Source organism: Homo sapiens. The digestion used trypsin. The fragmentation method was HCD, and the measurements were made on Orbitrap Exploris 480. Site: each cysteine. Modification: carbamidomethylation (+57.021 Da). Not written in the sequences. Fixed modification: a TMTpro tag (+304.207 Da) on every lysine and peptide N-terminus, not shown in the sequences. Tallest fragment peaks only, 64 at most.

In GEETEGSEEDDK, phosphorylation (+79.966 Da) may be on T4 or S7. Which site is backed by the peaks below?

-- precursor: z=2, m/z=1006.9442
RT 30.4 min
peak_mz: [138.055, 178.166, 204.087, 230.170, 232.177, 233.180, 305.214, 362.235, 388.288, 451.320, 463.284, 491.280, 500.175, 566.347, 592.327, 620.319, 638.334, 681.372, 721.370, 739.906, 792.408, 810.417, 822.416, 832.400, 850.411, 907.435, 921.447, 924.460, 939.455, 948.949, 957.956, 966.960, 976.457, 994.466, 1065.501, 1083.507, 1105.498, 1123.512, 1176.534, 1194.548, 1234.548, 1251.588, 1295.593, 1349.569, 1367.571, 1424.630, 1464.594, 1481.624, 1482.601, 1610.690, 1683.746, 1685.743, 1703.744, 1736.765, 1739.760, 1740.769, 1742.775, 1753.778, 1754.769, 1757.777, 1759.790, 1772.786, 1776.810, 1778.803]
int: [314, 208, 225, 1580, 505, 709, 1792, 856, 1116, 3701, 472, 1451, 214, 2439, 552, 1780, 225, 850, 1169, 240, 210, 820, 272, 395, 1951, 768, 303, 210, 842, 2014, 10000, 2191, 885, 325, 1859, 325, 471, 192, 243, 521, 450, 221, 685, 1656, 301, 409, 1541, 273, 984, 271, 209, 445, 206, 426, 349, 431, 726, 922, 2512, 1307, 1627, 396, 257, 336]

It is S7, and not T4, that fits b4 at 721.370, b5 at 850.411 and b6 at 907.435. The modified site is S7, giving GEETEGS[Phospho]EEDDK.

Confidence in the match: 99%
Interpreted peaks: 305.214 (tag ion); 362.235 (b1); 451.320 (y1); 463.284 (a2); 491.280 (b2); 566.347 (y2); 592.327 (a3); 620.319 (b3); 681.372 (y3); 721.370 (b4); 792.408 (y4-H2O); 810.417 (y4); 822.416 (a5); 832.400 (b5-H2O); 850.411 (b5); 907.435 (b6); 921.447 (y5-H2O); 939.455 (y5); 957.956 (precursor-H3PO4++); 976.457 (b7-H3PO4); 1065.501 (y7-H3PO4); 1105.498 (b8-H3PO4); 1194.548 (y8-H3PO4); 1234.548 (b9-H3PO4); 1295.593 (y9-H3PO4); 1349.569 (b10-H3PO4); 1424.630 (y10-H3PO4); 1464.594 (b11-H3PO4)